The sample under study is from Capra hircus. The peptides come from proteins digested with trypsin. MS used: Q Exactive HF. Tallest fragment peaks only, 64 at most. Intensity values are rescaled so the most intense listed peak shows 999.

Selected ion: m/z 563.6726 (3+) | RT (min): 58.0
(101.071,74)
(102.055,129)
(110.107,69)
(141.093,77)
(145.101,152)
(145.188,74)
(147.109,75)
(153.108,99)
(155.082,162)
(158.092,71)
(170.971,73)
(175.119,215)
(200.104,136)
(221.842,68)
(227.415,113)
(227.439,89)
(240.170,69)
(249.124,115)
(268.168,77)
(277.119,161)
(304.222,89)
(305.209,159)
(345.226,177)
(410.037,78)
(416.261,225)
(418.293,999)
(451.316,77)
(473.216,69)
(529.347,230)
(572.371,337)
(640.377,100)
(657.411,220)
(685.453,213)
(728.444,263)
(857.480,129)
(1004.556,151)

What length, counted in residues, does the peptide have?
Residues: 13.

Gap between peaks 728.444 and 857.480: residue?
A gap of 129.036 fits glutamate (E), residue mass 129.043.

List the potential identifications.
(itraq8)-LPGIFEAQIAGLR
How sure: 99%
Alternative assignments: none

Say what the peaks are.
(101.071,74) Q immonium
(102.055,129) E immonium
(110.107,69) none
(141.093,77) none
(145.101,152) none
(145.188,74) none
(147.109,75) none
(153.108,99) none
(155.082,162) internal PG
(158.092,71) y1-17
(170.971,73) none
(175.119,215) y1
(200.104,136) internal AQ
(221.842,68) none
(227.415,113) none
(227.439,89) none
(240.170,69) none
(249.124,115) internal FE-28
(268.168,77) internal PGI
(277.119,161) internal FE
(304.222,89) none
(305.209,159) none
(345.226,177) y3
(410.037,78) none
(416.261,225) y4
(418.293,999) b1
(451.316,77) none
(473.216,69) none
(529.347,230) y5
(572.371,337) b3
(640.377,100) y6-17
(657.411,220) y6
(685.453,213) b4
(728.444,263) y7
(857.480,129) y8
(1004.556,151) y9